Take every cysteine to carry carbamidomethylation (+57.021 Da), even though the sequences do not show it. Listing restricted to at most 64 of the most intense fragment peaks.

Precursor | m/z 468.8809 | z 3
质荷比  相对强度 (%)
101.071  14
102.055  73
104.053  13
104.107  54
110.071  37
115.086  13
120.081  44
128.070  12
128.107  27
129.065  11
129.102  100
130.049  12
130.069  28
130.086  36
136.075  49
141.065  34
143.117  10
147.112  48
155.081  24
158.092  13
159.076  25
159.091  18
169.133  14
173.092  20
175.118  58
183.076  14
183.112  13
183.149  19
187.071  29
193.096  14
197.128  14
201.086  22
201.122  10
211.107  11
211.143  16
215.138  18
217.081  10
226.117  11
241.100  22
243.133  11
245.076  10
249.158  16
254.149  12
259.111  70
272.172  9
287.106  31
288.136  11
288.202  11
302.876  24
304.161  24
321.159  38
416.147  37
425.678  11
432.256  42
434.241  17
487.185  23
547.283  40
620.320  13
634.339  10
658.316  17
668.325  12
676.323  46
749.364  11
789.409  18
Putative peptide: [Delta:H(2)C(2)]-EMEAELEDERK, probability 90%
Bond coverage: 8 of 10; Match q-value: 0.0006; Protein match: Myosin-9 (Myh9, Q8VDD5); Protein positions: 1593-1603; Order not shown by the fragments: E1-M2, E9-R10
Peak labels:
imm E: 102.055
imm M: 104.053
a1: 128.070
y1-H2O: 129.102
y1-NH3: 130.086
y1: 147.112
a2: 259.111
b2: 287.106
b3: 416.147
y3: 432.256
b4: 487.185
y4: 547.283
y5-H2O: 658.316
y5: 676.323
y6: 789.409

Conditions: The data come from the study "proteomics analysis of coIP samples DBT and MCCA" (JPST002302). The sample originates from Mus musculus. Experimental condition: genotype: wild type; treatment: anti-MCCA antibody pull-down. The peptides come from proteins digested with trypsin. Acquisition: HCD on Q Exactive.